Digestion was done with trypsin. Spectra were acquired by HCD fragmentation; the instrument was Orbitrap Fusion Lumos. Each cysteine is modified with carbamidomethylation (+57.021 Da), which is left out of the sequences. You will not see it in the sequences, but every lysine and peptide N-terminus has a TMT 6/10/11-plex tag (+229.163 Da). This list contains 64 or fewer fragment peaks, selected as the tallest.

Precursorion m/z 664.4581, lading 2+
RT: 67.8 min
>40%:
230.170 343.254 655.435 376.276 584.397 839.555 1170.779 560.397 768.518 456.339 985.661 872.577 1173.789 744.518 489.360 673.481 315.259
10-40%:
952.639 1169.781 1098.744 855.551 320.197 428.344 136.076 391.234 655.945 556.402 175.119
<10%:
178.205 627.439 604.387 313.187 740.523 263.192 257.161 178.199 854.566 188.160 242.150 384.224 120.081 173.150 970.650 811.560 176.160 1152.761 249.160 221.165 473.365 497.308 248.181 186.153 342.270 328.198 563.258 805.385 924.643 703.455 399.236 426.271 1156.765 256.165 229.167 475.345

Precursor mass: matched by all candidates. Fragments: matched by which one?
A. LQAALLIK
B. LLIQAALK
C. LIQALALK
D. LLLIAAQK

The peptide is LIQALALK (C).

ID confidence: very high
Marked peaks: 376.276 (y1 +K), 489.360 (y2 +L), 560.397 (y3 +A), 673.481 (y4 +L), 744.518 (y5 +A), 872.577 (y6 +Q), 985.661 (y7 +I), 343.254 (b1 +L), 456.339 (b2 +I), 584.397 (b3 +Q), 655.435 (b4 +A), 768.518 (b5 +L), 839.555 (b6 +A), 952.639 (b7 +L), 855.551 (y6-NH3), 315.259 (a1), 428.344 (a2), 556.402 (a3), 627.439 (a4), 740.523 (a5), 811.560 (a6), 924.643 (a7), 655.945 (precursor-NH3^2), 242.150 (internal IQ), 256.165 (internal ALA), 313.187 (internal IQA), 384.224 (internal QALA), 426.271 (internal IQAL), 230.170 (tag ion)